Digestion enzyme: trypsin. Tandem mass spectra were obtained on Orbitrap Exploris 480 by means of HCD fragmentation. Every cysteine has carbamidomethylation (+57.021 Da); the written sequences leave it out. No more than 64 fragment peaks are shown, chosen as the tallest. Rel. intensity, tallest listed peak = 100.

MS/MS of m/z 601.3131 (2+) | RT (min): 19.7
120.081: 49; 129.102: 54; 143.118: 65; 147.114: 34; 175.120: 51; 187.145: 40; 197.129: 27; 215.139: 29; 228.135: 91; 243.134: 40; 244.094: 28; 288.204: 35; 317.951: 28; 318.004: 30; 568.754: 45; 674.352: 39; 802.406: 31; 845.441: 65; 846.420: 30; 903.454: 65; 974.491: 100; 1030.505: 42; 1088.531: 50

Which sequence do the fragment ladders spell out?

With a charge of 2+, the precursor at m/z 601.3131 amounts to 1200.612 Da as a neutral molecule.

y ions, from the C-terminus, starting at water plus a proton (19.018):
y1 175.120: +156.102 = R
y2 288.204: +113.084 = L/I
y(n) 674.352: +386.148 = unidentified residues
y(n) 802.406: +128.054 = Q
y(n) 903.454: +101.048 = T
y(n) 974.491: +71.037 = A
y(n) 1088.531: +114.040 = N
From the final y ion to the whole peptide (MH+): 113.09 = L/I

Result: LNATQ[386.148 Da]LR, incomplete where a mass is shown. L stands for leucine or isoleucine, which have the same mass.

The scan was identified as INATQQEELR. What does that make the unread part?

Gap 386.148 -> QEE (386.144)
Whole peptide: calculated 1200.610 Da, measured 1200.612.

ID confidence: 99%
Annotation:
175.120  y1
288.204  y2
674.352  y5
802.406  y6
903.454  y7
974.491  y8
1088.531  y9
228.135  b2
215.139  internal-EL-CO
243.134  internal-EL